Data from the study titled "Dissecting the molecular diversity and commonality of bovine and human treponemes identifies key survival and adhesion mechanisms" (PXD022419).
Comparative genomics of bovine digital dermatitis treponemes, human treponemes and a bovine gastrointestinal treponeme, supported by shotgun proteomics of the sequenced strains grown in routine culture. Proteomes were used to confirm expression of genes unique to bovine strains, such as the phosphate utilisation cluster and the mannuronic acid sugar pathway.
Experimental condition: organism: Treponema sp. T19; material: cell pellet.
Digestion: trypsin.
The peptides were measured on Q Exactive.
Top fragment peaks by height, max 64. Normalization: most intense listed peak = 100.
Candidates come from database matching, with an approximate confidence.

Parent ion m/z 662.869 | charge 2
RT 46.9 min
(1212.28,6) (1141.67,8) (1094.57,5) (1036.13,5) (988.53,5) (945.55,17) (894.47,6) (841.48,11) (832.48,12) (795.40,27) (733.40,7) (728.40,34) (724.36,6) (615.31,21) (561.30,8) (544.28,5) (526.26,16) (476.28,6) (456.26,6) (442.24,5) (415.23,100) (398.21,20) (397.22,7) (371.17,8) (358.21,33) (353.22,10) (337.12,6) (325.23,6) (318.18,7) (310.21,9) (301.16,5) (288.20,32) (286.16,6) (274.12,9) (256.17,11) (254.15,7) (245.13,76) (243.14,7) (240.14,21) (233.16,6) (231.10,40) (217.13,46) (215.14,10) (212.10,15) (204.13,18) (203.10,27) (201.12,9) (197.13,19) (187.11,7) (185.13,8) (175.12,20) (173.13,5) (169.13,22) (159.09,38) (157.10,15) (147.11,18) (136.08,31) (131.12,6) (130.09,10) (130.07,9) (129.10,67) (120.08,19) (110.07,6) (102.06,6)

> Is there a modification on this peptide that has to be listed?
Yes, the peptide is modified: cyclisation to pyroglutamate on the N-terminus.

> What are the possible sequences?
[Gln->pyro-Glu]-QKPFIIAEPNGK
Probability: 0.99

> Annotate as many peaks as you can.
102.06 imm E | 120.08 imm F | 129.10 y1-H2O | 130.09 y1-NH3 | 147.11 y1 | 187.11 y2-NH3 | 204.13 y2 | 240.14 b2 | 301.16 y3-NH3 | 318.18 y3 | 358.21 int PFI | 397.22 y4-H2O | 398.21 y4-NH3 | 415.23 y4 | 526.26 y5-H2O | 544.28 y5 | 561.30 b10++ | 615.31 y6 | 728.40 y7 | 841.48 y8

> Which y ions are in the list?
y1, y2, y3, y4, y5, y6, y7 and y8.